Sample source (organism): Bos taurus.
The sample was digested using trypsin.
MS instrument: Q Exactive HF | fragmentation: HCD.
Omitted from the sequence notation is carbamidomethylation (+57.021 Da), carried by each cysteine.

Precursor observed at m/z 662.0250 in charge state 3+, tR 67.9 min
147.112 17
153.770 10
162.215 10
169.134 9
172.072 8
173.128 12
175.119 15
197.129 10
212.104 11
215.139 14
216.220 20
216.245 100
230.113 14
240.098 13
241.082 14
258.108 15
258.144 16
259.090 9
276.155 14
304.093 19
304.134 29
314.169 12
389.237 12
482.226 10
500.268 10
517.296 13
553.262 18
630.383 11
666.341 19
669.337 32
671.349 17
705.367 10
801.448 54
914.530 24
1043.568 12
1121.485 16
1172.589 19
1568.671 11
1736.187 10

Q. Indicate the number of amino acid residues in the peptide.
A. Peptide length = 17 residues.

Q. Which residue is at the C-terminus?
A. Lysine [K].

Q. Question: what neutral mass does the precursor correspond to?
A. By the relation M = (m/z − 1.00728) × 3, M is 1983.053 Da.

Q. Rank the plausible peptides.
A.
1. QEIEALKEEIGNIQLEK [very high]

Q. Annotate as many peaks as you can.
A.
* 147.112 = y(1)
* 276.155 = y(2)
* 389.237 = y(3)
* 517.296 = y(4)
* 630.383 = y(5)
* 801.448 = y(7)
* 914.530 = y(8)
* 1043.568 = y(9)
* 258.108 = b(2)
* 258.144 = y(2)-18
* 500.268 = y(4)-17
* 240.098 = b(2)-18
* 241.082 = b(2)-17
* 482.226 = b(4)-18
* 553.262 = b(5)-18
* 666.341 = b(6)-18
* 669.337 = b(12)-17^2
* 230.113 = a(2)
* 172.072 = int GN
* 259.090 = int EE
* 314.169 = int IEA

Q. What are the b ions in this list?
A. b2.

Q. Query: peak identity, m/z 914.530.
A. You are looking at y(8) at m/z 914.530, which corresponds to the last 8 residues (IGNIQLEK), charge 1+.